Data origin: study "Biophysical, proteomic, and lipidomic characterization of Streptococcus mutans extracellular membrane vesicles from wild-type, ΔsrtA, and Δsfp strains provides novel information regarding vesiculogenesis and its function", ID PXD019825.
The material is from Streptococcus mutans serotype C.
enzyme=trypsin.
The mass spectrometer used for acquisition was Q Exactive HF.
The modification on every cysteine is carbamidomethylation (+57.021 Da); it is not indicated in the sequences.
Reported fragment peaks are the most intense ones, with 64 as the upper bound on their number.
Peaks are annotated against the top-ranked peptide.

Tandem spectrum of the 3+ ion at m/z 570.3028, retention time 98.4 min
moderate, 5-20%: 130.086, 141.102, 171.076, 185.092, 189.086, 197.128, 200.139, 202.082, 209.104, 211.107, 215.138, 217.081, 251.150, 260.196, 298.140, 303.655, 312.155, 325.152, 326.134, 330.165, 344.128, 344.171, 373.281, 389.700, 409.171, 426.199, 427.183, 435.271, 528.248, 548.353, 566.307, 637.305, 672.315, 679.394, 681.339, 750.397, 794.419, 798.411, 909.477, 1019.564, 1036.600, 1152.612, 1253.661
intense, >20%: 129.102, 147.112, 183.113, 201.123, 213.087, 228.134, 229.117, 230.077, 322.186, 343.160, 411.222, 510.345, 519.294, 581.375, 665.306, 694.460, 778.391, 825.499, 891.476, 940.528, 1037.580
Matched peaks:
mz,ion
147.112,y(1) +K
260.196,y(2) +L
373.281,y(3) +L
510.345,y(4) +H
581.375,y(5) +A
694.460,y(6) +L
825.499,y(7) +M
940.528,y(8) +N(deam)
1037.580,y(9) +P
519.294,y(9)(2+)
1152.612,y(10) +D
1253.661,y(11) +T
798.411,y(14)(2+) +NDL
228.134,b(2) +IN
343.160,b(3) +D
672.315,b(6) +LTD
129.102,y(1)-18
130.086,y(1)-17
211.107,b(2)-17
325.152,b(3)-18
326.134,b(3)-17
200.139,a(2)
185.092,int DP-28
189.086,int TD-28
197.128,int LT-18
201.123,int DL-28
202.082,int ND-28
209.104,int AH
213.087,int DP
215.138,int LT
217.081,int TD
229.117,int DL
230.077,int ND
251.150,int HL
312.155,int DLT-18
322.186,int LAH
330.165,int DLT
344.128,int PN(deam)M
435.271,int LAHL
528.248,int PN(deam)MLA
665.306,int PN(deam)MLAH
Peptide call: INDLTDPN(deam)MLAHLLK
Match probability: 99%
Calculated mass: 1707.8866 Da
Precursor error: +0.0 ppm
Bonds covered: 14 of 14
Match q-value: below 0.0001
Protein: Glyceraldehyde-3-phosphate dehydrogenase (gapC, Q8DVV3)
Residues: 32-46
Precursor neutral mass: 1707.887 Da
Order taken from the database: none